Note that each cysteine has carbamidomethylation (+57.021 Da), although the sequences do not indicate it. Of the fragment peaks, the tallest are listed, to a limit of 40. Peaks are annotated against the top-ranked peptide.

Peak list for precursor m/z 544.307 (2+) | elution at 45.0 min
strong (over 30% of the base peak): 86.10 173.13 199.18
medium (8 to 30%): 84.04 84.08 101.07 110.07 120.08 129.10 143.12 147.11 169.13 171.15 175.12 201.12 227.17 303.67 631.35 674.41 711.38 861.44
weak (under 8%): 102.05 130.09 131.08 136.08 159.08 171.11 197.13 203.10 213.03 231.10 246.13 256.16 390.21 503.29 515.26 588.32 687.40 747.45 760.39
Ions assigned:
- 175.12: y1
- 390.21: y3
- 503.29: y4
- 631.35: y5
- 760.39: y6
- 861.44: y7
- 227.17: b2
- 199.18: a2
- 173.13: int(LS-CO)
- 201.12: int(LS)
- 203.10: int(TE-CO)
- 231.10: int(TE)
- 84.04: imm(E-H2O)
- 86.10: imm(L/I)
- 101.07: imm(Q)
- 102.05: imm(E)
Top hit: LLTEQLSQR
Match probability: 0.99
Modifications: none; Formula: C46H82N14O16; Calculated monoisotopic mass: 1086.6033 Da; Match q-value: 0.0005; Protein match: Pericentrin (PCNT, O95613); Residues: 2766-2774; Species: Homo sapiens

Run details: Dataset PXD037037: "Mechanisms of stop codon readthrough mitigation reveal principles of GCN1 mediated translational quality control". Species in the dataset: Caenorhabditis elegans and Homo sapiens. The digestion used trypsin. The peptide ions were fragmented by HCD; the mass spectrometer was Q Exactive HF.